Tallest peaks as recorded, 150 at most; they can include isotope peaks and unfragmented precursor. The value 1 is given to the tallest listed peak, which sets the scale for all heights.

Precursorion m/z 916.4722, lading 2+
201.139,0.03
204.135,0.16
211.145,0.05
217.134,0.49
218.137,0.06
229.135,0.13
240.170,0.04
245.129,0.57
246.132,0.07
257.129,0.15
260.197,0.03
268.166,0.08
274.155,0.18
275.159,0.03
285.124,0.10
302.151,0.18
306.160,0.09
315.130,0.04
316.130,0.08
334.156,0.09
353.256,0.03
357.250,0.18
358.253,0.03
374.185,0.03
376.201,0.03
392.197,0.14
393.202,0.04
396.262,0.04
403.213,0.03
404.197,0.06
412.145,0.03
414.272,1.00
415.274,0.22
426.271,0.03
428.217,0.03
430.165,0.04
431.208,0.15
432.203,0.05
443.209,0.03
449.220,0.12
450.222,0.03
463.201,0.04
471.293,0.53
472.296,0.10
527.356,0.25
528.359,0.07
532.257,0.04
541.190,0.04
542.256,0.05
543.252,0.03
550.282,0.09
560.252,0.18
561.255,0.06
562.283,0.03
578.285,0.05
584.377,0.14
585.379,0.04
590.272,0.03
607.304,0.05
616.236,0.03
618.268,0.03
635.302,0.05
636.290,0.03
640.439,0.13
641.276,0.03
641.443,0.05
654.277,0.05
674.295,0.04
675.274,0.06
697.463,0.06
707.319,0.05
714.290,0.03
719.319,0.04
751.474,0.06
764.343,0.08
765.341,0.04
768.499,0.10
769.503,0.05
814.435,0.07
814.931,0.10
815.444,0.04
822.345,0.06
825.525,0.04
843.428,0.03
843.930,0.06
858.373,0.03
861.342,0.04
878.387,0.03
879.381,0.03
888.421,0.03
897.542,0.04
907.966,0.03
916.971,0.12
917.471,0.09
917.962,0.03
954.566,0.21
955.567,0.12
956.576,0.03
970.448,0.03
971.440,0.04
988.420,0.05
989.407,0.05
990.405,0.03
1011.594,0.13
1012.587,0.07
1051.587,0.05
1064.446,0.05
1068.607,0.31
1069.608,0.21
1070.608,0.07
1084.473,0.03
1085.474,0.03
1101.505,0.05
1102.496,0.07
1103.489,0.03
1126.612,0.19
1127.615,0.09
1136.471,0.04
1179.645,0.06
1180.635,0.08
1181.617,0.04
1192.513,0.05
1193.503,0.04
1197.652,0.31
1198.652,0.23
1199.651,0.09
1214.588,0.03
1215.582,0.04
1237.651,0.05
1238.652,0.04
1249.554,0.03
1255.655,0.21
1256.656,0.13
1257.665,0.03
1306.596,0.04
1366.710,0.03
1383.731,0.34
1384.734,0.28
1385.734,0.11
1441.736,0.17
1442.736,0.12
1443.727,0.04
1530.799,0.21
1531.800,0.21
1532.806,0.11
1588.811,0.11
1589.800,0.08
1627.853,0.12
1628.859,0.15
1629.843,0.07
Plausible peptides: {"(+57.02)-FPFWENGEQLIGPLK": "70%"}
Neutral mass: 1830.930 Da
Matched peaks:
211.145 internal PL
217.134 internal PF-CO
218.137 internal PF-CO M+1
245.129 internal PF
246.132 internal PF M+1
260.197 y2
268.166 internal IGP
274.155 a2
275.159 a2 M+1
302.151 b2
306.160 internal FW-CO
315.130 internal GEQ
316.130 internal WE
334.156 internal FW
357.250 y3
358.253 y3 M+1
396.262 y4-H2O
414.272 y4
415.274 y4 M+1
428.217 internal GEQL
431.208 b3-H2O
449.220 b3
450.222 b3 M+1
463.201 internal FWE
527.356 y5
528.359 y5 M+1
560.252 internal PFWE
561.255 internal PFWE M+1
607.304 a4
635.302 b4
640.439 y6
641.443 y6 M+1
674.295 internal PFWEN
751.474 y7-NH3
764.343 b5
765.341 b5 M+1
768.499 y7
769.503 y7 M+1
814.435 y14 2+
814.931 y14 2+ M+1
878.387 b6
897.542 y8
907.966 parent-NH3 2+
954.566 y9
955.567 y9 M+1
956.576 y9 M+2
1051.587 y10-NH3
1064.446 b8
1068.607 y10
1069.608 y10 M+1
1070.608 y10 M+2
1179.645 y11-H2O
1192.513 b9
1197.652 y11
1198.652 y11 M+1
1199.651 y11 M+2
1366.710 y12-NH3
1383.731 y12
1384.734 y12 M+1
1385.734 y12 M+2
1530.799 y13
1531.800 y13 M+1
1532.806 y13 M+2
1627.853 y14
1628.859 y14 M+1

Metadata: Material from Galleria mellonella was analysed. The study asks whether wax worm (Galleria mellonella larva) saliva and its enzymes oxidize and depolymerize polyethylene. Saliva proteins were profiled by shotgun proteomics, and fractions from size exclusion and ion exchange chromatography were analysed to narrow down candidate oxidases. The sample: material: saliva; time: larva; medium: beeswax. The proteins had been digested by trypsin. Data were collected on Q Exactive HF.